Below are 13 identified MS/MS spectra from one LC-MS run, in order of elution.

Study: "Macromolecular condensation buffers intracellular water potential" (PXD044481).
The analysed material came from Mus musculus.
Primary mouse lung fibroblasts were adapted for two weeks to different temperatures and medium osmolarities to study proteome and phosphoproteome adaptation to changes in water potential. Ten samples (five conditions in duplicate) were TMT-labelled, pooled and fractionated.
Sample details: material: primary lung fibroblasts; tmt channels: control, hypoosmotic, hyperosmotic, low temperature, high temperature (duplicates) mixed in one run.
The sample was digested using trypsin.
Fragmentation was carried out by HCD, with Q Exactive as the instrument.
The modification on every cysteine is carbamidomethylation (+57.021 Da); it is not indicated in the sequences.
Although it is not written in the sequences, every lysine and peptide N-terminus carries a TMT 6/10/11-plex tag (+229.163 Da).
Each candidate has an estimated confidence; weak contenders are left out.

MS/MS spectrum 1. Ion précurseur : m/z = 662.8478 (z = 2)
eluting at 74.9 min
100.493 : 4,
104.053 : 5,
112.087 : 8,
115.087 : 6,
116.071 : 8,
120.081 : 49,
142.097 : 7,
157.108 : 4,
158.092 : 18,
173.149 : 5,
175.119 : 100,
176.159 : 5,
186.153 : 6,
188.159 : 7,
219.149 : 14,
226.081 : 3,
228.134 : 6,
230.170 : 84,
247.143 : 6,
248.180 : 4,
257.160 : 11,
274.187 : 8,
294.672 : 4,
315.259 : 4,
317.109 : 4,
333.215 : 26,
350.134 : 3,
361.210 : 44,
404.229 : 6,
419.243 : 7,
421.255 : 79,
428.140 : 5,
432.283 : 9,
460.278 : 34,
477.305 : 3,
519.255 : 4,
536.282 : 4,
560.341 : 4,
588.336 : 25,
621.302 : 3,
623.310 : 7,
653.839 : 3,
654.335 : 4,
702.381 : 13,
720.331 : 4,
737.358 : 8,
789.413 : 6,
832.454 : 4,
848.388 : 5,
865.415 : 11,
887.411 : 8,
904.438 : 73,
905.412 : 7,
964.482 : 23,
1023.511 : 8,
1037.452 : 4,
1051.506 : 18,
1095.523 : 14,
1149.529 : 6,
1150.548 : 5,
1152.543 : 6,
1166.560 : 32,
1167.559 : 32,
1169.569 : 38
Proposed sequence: MVQNSDFVR, very strong, 99%
Peak annotations:
175.119 → y1
274.187 → y2
421.255 → y3
536.282 → y4
623.310 → y5
737.358 → y6
865.415 → y7
964.482 → y8
361.210 → b1
460.278 → b2
588.336 → b3
702.381 → b4
789.413 → b5
904.438 → b6
1051.506 → b7
157.108 → y1-H2O
158.092 → y1-NH3
257.160 → y2-NH3
404.229 → y3-NH3
519.255 → y4-NH3
720.331 → y6-NH3
848.388 → y7-NH3
887.411 → b6-NH3
333.215 → a1
432.283 → a2
560.341 → a3
1023.511 → a7
653.839 → precursor-H2O++
654.335 → precursor-NH3++
219.149 → internal-FV-CO
228.134 → internal-VQ
247.143 → internal-FV
317.109 → internal-NSD
350.134 → internal-SDF
104.053 → Imm-M
112.087 → Imm-R-NH3
120.081 → Imm-F
230.170 → tag ion

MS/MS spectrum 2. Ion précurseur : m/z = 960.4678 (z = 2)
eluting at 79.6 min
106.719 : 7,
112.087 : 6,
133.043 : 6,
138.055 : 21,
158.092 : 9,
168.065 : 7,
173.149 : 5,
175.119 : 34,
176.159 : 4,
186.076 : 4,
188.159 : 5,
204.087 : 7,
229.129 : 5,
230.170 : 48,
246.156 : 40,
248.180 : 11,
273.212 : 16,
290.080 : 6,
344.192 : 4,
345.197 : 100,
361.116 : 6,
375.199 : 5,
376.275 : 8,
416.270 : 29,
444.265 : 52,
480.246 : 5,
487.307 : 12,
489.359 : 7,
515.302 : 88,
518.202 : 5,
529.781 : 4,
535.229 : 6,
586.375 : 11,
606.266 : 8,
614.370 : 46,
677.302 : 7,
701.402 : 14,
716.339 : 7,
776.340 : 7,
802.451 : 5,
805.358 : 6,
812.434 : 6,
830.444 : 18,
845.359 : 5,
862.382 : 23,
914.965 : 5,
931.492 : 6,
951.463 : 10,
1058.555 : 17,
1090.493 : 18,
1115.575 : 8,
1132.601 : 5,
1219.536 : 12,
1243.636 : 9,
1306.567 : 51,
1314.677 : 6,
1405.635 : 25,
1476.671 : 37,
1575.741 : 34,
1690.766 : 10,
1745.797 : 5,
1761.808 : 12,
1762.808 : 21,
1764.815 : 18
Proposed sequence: DVAVSEEVGQAACEAR, very strong, 99%
Peak annotations:
175.119 → y1
246.156 → y2
375.199 → y3
535.229 → y4
606.266 → y5
677.302 → y6
805.358 → y7
862.382 → y8
1090.493 → y10
1219.536 → y11
1306.567 → y12
1405.635 → y13
1476.671 → y14
1575.741 → y15
345.197 → b1
444.265 → b2
515.302 → b3
614.370 → b4
701.402 → b5
830.444 → b6
1058.555 → b8
1115.575 → b9
1243.636 → b10
1314.677 → b11
158.092 → y1-NH3
229.129 → y2-NH3
518.202 → y4-NH3
845.359 → y8-NH3
812.434 → b6-H2O
416.270 → a2
487.307 → a3
586.375 → a4
802.451 → a6
951.463 → precursor-H2O++
290.080 → internal-CE
361.116 → internal-ACE
112.087 → Imm-R-NH3
133.043 → Imm-C(cam)
230.170 → tag ion

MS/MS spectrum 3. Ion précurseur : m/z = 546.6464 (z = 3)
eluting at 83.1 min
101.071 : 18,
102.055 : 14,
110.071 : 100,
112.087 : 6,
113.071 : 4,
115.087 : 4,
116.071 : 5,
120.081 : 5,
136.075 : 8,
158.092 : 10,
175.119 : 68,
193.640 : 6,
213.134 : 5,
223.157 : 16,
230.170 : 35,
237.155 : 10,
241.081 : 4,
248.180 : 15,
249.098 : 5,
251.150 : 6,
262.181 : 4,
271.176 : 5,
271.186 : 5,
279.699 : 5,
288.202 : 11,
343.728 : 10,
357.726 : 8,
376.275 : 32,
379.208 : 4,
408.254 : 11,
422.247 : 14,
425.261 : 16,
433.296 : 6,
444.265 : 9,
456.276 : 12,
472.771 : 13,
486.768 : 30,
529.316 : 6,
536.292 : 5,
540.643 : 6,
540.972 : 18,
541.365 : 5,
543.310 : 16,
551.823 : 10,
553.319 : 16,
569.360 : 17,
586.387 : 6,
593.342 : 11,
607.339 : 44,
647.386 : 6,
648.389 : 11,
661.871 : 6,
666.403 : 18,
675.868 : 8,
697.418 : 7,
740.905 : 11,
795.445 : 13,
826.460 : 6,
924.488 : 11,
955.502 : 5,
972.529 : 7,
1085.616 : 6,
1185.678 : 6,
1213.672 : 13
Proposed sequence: RSIQEELQHLR, very strong, 99%
Peak annotations:
175.119 → y1
288.202 → y2
425.261 → y3
213.134 → y3++
553.319 → y4
666.403 → y5
795.445 → y6
924.488 → y7
193.640 → b1++
237.155 → b2++
586.387 → b3
357.726 → b4++
422.247 → b5++
972.529 → b6
486.768 → b6++
1085.616 → b7
543.310 → b7++
1213.672 → b8
607.339 → b8++
675.868 → b9++
158.092 → y1-NH3
271.176 → y2-NH3
536.292 → y4-NH3
456.276 → b2-NH3
569.360 → b3-NH3
697.418 → b4-NH3
826.460 → b5-NH3
955.502 → b6-NH3
1185.678 → a8
540.643 → precursor-H2O+++
540.972 → precursor-NH3+++
223.157 → internal-HL-CO
251.150 → internal-HL
379.208 → internal-LQH
101.071 → Imm-Q
102.055 → Imm-E
110.071 → Imm-H
112.087 → Imm-R-NH3
230.170 → tag ion

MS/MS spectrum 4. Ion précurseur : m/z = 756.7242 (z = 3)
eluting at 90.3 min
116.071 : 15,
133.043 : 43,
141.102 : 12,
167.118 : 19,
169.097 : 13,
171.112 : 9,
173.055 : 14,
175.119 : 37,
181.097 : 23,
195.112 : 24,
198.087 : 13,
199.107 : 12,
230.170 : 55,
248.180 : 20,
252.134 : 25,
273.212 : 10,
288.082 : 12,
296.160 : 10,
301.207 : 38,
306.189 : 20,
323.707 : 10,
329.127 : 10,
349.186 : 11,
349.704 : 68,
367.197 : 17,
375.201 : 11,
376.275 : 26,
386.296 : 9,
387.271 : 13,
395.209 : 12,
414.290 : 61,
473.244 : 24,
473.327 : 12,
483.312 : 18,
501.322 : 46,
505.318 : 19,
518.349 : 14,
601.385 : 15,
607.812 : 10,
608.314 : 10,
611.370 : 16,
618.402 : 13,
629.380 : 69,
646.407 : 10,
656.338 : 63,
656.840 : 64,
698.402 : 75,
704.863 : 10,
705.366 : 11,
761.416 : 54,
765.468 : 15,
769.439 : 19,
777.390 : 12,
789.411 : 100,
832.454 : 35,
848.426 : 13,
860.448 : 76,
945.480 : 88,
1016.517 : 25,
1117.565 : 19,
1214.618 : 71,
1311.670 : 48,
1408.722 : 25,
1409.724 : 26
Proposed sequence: ALSQCAPPPTAPACTELVR, very strong, 99%
Peak annotations:
175.119 → y1
387.271 → y3
777.390 → y6
848.426 → y7
945.480 → y8
473.244 → y8++
1016.517 → y9
1117.565 → y10
1214.618 → y11
607.812 → y11++
1311.670 → y12
656.338 → y12++
1408.722 → y13
704.863 → y13++
301.207 → b1
414.290 → b2
501.322 → b3
629.380 → b4
789.411 → b5
860.448 → b6
483.312 → b3-H2O
611.370 → b4-H2O
273.212 → a1
386.296 → a2
473.327 → a3
601.385 → a4
761.416 → a5
832.454 → a6
141.102 → internal-AP-CO
167.118 → internal-PP-CO
169.097 → internal-AP
171.112 → internal-PT-CO
181.097 → internal-PT-H2O
195.112 → internal-PP
199.107 → internal-PT
296.160 → internal-PPT
329.127 → internal-CAP
367.197 → internal-PPTA
133.043 → Imm-C(cam)
230.170 → tag ion
608.314 → y11++ iso1
656.840 → y12++ iso1
705.366 → y13++ iso1
1409.724 → y13 iso1

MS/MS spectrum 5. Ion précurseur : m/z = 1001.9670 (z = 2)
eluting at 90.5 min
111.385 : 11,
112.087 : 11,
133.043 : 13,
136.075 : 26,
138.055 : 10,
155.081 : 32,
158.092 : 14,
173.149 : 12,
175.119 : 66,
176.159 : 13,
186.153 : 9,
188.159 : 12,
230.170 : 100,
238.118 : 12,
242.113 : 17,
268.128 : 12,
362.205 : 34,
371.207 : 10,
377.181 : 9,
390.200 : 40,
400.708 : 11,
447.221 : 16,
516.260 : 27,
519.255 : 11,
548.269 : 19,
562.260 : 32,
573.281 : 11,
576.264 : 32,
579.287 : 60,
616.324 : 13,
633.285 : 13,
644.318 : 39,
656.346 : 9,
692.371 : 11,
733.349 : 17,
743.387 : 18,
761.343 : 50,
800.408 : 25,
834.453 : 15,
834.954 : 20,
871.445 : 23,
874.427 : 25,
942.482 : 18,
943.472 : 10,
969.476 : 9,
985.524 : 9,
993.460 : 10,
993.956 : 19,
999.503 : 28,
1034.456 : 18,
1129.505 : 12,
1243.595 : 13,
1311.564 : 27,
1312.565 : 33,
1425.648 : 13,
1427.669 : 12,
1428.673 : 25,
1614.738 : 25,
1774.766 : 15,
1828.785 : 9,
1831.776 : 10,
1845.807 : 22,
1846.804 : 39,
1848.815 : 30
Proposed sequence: CGEGQLCYNLPGSYR, very strong, 99%
Peak annotations:
175.119 → y1
579.287 → y5
692.371 → y6
969.476 → y8
1129.505 → y9
1427.669 → y12
390.200 → b1
447.221 → b2
576.264 → b3
633.285 → b4
761.343 → b5
874.427 → b6
1034.456 → b7
1311.564 → b9
158.092 → y1-NH3
562.260 → y5-NH3
362.205 → a1
548.269 → a3
733.349 → a5
993.460 → precursor-NH3++
242.113 → internal-PGS
112.087 → Imm-R-NH3
133.043 → Imm-C(cam)
136.075 → Imm-Y
230.170 → tag ion
993.956 → precursor-NH3++ iso1
1312.565 → b9 iso1

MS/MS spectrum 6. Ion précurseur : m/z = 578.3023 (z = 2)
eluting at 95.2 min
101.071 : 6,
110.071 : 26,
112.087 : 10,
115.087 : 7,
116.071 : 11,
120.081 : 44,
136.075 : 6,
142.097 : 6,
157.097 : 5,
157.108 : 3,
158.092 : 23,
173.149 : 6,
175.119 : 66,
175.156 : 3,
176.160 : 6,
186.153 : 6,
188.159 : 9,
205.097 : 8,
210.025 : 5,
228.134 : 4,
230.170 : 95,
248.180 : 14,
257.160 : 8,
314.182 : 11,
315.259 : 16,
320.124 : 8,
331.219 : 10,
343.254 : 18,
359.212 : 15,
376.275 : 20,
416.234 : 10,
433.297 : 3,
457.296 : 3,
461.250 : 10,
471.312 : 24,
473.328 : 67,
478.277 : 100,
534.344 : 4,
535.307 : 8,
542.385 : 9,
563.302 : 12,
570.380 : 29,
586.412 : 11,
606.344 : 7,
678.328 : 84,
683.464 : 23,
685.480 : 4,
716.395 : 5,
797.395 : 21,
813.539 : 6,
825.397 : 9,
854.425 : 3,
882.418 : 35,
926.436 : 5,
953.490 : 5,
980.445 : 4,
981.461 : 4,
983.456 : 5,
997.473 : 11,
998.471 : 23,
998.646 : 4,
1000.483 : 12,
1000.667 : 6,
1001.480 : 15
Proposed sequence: EGFDFGVR, very strong, 99%
Peak annotations:
175.119 → y1
478.277 → y4
797.395 → y7
359.212 → b1
416.234 → b2
563.302 → b3
678.328 → b4
825.397 → b5
882.418 → b6
157.108 → y1-H2O
158.092 → y1-NH3
257.160 → y2-NH3
314.182 → y3-NH3
461.250 → y4-NH3
331.219 → a1
535.307 → a3
854.425 → a6
157.097 → internal-GV
205.097 → internal-GF
320.124 → internal-GFD
112.087 → Imm-R-NH3
120.081 → Imm-F
230.170 → tag ion

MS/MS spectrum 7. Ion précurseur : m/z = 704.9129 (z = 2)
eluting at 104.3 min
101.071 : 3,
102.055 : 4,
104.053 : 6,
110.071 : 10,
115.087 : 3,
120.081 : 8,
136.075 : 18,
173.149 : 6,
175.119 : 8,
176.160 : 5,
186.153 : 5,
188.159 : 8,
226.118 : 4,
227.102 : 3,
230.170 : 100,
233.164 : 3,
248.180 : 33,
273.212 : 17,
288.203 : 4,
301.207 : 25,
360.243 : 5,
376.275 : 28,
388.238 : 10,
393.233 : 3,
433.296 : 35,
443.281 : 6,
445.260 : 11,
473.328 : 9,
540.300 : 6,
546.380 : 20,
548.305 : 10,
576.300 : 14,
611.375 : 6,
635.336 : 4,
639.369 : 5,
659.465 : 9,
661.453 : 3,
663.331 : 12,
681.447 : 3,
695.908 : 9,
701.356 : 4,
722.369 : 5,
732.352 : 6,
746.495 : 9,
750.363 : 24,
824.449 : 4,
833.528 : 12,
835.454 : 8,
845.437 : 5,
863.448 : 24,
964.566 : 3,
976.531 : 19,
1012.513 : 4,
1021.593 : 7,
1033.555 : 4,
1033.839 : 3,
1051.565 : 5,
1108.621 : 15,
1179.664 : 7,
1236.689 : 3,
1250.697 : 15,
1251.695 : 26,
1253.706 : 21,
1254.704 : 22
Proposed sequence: ASGMSSLLGK, very strong, 99%
Peak annotations:
376.275 → y1
433.296 → y2
546.380 → y3
659.465 → y4
746.495 → y5
833.528 → y6
964.566 → y7
1021.593 → y8
1108.621 → y9
301.207 → b1
388.238 → b2
445.260 → b3
576.300 → b4
663.331 → b5
750.363 → b6
863.448 → b7
976.531 → b8
1033.555 → b9
732.352 → b6-H2O
845.437 → b7-H2O
273.212 → a1
360.243 → a2
548.305 → a4
635.336 → a5
722.369 → a6
835.454 → a7
695.908 → precursor-H2O++
104.053 → Imm-M
230.170 → tag ion

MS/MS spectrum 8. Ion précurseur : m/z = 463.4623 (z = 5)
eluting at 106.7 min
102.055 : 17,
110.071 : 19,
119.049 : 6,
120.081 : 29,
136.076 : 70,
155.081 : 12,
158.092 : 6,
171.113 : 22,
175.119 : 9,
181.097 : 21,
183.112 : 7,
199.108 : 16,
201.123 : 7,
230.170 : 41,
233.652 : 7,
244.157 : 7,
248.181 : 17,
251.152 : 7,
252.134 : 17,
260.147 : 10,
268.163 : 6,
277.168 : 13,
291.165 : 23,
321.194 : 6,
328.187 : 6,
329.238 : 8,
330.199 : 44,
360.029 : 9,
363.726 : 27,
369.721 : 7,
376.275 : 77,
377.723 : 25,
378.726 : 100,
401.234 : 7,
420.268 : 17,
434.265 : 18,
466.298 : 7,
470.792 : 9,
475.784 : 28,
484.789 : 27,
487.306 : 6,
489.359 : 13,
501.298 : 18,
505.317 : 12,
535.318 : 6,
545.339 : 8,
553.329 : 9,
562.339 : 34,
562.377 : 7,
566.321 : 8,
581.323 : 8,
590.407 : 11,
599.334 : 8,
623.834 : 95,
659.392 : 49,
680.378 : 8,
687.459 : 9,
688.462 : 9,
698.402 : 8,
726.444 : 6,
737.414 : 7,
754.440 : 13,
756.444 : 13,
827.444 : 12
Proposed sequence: RDPGVITYDLPTPPGEK, very strong, 99%
Peak annotations:
376.275 → y1
505.317 → y2
562.339 → y3
659.392 → y4
330.199 → y4++
756.444 → y5
378.726 → y5++
501.298 → b2
251.152 → b2++
328.187 → b4++
754.440 → b5
377.723 → b5++
434.265 → b6++
484.789 → b7++
566.321 → b8++
623.834 → b9++
680.378 → b10++
487.306 → y2-H2O
244.157 → y2-H2O++
321.194 → y4-H2O++
369.721 → y5-H2O++
581.323 → b3-NH3
291.165 → b3-NH3++
737.414 → b5-NH3
475.784 → b7-H2O++
726.444 → a5
155.081 → internal-PG
171.113 → internal-PT-CO
181.097 → internal-PT-H2O
199.108 → internal-PT
252.134 → internal-PPG
102.055 → Imm-E
136.076 → Imm-Y
230.170 → tag ion

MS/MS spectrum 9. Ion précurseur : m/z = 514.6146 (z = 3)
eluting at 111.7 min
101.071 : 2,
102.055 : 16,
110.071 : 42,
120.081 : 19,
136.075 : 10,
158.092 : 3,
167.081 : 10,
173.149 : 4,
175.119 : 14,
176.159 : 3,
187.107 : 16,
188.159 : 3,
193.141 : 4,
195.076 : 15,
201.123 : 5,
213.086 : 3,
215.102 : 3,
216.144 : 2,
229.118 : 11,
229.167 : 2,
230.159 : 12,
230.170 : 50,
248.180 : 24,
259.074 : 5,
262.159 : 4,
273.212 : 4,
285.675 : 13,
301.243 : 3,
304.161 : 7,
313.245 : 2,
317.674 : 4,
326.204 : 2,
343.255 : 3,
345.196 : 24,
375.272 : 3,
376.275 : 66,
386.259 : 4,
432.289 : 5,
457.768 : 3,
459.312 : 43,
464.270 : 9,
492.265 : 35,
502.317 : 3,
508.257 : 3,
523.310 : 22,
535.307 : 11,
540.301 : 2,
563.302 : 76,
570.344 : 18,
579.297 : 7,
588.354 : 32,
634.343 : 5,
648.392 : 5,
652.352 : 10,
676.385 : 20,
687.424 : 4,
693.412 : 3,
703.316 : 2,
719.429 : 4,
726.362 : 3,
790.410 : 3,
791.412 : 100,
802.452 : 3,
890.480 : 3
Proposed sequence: DFALDVEM[+15.9949]K, very strong, 99%
Peak annotations:
376.275 → y1
523.310 → y2
262.159 → y2++
652.352 → y3
345.196 → b1
492.265 → b2
563.302 → b3
676.385 → b4
791.412 → b5
890.480 → b6
459.312 → y2-CH4SO
230.159 → y2-CH4SO++
588.354 → y3-CH4SO
634.343 → y3-H2O
317.674 → y3-H2O++
687.424 → y4-CH4SO
802.452 → y5-CH4SO
464.270 → a2
535.307 → a3
648.392 → a4
187.107 → internal-DV-CO
201.123 → internal-LD-CO
215.102 → internal-DV
229.118 → internal-LD
102.055 → Imm-E
120.081 → Imm-F
230.170 → tag ion

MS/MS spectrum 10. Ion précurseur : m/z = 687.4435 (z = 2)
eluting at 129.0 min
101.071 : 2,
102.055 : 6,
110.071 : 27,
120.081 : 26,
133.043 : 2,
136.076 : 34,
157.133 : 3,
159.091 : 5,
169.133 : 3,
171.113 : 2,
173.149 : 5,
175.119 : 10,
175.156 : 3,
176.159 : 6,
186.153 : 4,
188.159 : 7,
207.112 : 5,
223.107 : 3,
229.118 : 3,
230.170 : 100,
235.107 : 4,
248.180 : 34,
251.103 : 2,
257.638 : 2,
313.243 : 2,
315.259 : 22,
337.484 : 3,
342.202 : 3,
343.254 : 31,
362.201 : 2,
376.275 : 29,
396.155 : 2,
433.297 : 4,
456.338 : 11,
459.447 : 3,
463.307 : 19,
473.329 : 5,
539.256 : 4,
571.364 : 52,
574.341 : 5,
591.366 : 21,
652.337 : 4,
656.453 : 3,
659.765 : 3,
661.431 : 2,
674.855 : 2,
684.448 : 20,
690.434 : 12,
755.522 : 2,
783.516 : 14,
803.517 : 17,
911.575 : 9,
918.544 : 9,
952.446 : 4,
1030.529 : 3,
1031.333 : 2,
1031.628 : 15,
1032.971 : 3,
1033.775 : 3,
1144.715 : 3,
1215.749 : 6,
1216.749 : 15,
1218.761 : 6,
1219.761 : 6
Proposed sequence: ILDLVQSK, very strong, 99%
Peak annotations:
376.275 → y1
463.307 → y2
591.366 → y3
690.434 → y4
803.517 → y5
918.544 → y6
1031.628 → y7
343.254 → b1
456.338 → b2
571.364 → b3
684.448 → b4
783.516 → b5
911.575 → b6
574.341 → y3-NH3
315.259 → a1
656.453 → a4
755.522 → a5
229.118 → internal-LD
342.202 → internal-LDL
101.071 → Imm-Q
230.170 → tag ion

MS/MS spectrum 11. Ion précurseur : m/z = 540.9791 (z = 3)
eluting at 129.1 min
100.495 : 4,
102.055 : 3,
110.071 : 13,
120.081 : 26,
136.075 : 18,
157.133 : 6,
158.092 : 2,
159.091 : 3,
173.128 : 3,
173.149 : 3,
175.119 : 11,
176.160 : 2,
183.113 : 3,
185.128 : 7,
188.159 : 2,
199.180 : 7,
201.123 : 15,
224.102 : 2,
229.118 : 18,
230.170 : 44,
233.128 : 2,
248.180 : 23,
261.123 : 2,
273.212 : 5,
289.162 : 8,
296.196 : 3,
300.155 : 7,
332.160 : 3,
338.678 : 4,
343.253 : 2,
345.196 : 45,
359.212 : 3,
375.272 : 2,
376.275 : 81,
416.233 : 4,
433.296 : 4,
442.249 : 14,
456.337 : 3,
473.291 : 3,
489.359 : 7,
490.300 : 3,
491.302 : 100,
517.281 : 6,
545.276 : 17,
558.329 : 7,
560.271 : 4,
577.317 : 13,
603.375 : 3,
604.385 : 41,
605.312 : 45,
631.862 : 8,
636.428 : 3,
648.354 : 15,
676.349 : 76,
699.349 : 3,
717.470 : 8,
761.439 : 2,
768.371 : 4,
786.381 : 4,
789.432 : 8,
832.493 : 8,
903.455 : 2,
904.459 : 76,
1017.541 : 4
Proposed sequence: DPYALDLIDK, very strong, 99%
Peak annotations:
376.275 → y1
491.302 → y2
604.385 → y3
717.470 → y4
832.493 → y5
473.291 → y6++
345.196 → b1
442.249 → b2
605.312 → b3
676.349 → b4
789.432 → b5
904.459 → b6
1017.541 → b7
577.317 → a3
648.354 → a4
761.439 → a5
157.133 → internal-AL-CO
185.128 → internal-AL
201.123 → internal-LD-CO
229.118 → internal-LD
233.128 → internal-PY-CO
261.123 → internal-PY
300.155 → internal-ALD
332.160 → internal-PYA
560.271 → internal-PYALD
136.075 → Imm-Y
230.170 → tag ion

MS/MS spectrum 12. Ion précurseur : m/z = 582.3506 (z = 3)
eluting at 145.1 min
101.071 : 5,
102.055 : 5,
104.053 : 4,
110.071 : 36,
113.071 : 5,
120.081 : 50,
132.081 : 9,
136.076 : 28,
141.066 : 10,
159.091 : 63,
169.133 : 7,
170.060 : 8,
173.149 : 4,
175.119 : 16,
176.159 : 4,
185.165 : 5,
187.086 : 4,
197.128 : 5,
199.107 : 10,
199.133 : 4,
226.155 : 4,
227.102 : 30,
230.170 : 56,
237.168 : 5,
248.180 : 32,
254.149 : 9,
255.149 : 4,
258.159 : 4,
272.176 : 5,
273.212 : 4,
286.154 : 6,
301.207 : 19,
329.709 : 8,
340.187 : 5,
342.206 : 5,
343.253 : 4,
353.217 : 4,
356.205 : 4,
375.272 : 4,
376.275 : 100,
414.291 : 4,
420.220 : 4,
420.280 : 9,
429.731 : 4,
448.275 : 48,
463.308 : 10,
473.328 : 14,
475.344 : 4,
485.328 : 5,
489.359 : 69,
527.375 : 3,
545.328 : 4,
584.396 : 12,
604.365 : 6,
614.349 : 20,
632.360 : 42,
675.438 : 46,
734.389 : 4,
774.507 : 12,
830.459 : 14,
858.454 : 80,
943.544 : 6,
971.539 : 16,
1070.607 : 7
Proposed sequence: AFPSPEIVWLK, very strong, 99%
Peak annotations:
376.275 → y1
489.359 → y2
675.438 → y3
774.507 → y4
301.207 → b1
448.275 → b2
545.328 → b3
632.360 → b4
858.454 → b6
971.539 → b7
1070.607 → b8
329.709 → y3-NH3++
614.349 → b4-H2O
273.212 → a1
420.280 → a2
604.365 → a4
830.459 → a6
943.544 → a7
199.107 → internal-PE-CO
227.102 → internal-PE
258.159 → internal-VW-CO
286.154 → internal-VW
340.187 → internal-PEI
102.055 → Imm-E
120.081 → Imm-F
159.091 → Imm-W
230.170 → tag ion

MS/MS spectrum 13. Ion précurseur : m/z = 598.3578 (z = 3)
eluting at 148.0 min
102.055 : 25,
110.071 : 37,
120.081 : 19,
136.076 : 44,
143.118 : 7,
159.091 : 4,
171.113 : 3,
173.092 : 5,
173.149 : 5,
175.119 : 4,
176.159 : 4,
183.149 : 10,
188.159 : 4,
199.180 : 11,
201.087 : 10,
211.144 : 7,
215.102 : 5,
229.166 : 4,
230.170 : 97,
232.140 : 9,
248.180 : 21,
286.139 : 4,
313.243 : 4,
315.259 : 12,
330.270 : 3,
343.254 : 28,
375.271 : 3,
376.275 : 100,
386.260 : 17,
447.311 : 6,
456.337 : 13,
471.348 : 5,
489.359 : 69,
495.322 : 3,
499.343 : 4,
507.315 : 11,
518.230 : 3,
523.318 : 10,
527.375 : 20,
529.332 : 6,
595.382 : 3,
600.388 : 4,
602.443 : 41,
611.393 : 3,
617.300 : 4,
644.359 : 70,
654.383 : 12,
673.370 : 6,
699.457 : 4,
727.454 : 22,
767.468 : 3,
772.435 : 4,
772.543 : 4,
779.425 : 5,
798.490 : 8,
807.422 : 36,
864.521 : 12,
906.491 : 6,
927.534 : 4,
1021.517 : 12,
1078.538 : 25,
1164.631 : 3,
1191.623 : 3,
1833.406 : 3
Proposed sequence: LWDYVDGILIK, very strong, 99%
Peak annotations:
376.275 → y1
489.359 → y2
602.443 → y3
772.543 → y5
343.254 → b1
529.332 → b2
644.359 → b3
807.422 → b4
906.491 → b5
1021.517 → b6
1078.538 → b7
1191.623 → b8
471.348 → y2-H2O
315.259 → a1
779.425 → a4
143.118 → internal-GI-CO
171.113 → internal-GI
215.102 → internal-VD
286.139 → internal-DGI
136.076 → Imm-Y
159.091 → Imm-W
230.170 → tag ion